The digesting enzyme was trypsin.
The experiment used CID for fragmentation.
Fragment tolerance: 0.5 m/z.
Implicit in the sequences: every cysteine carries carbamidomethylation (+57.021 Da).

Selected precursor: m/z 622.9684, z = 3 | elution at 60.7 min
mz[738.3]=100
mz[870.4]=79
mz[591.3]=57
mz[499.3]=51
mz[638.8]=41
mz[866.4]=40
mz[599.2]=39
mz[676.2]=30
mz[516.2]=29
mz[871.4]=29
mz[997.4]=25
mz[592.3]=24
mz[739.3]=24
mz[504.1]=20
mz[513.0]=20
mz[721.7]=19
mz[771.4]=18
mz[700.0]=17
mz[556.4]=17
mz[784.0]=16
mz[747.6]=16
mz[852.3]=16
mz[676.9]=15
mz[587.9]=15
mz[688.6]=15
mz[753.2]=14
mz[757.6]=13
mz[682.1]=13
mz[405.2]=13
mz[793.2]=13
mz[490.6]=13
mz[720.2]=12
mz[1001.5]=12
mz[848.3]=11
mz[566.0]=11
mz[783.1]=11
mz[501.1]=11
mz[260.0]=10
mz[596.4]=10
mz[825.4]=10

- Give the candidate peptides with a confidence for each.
  1. (-17.03)-QKFETPGVMQFSVEEK (99%)

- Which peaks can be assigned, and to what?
  405.2 (y3); 499.3 (y8^2); 501.1 (b9^2); 516.2 (b4); 556.4 (b10-H2O^2); 591.3 (y5); 592.3 (y5 13C); 599.2 (b5-H2O); 638.8 (b11^2); 676.2 (y12^2); 682.1 (b12^2); 738.3 (y6); 739.3 (y6 13C); 753.2 (b7-H2O); 771.4 (b7); 848.3 (y7-H2O); 866.4 (y7); 870.4 (b8); 871.4 (b8 13C); 997.4 (y8); 1001.5 (b9)

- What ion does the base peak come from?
  m/z 738.3, ion y6, the last 6 residues (FSVEEK), charge 1+.

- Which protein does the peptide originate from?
  2-oxoglutarate dehydrogenase-like, mitochondrial (Ogdhl, E9Q7L0, Mus musculus), residues 242 to 257.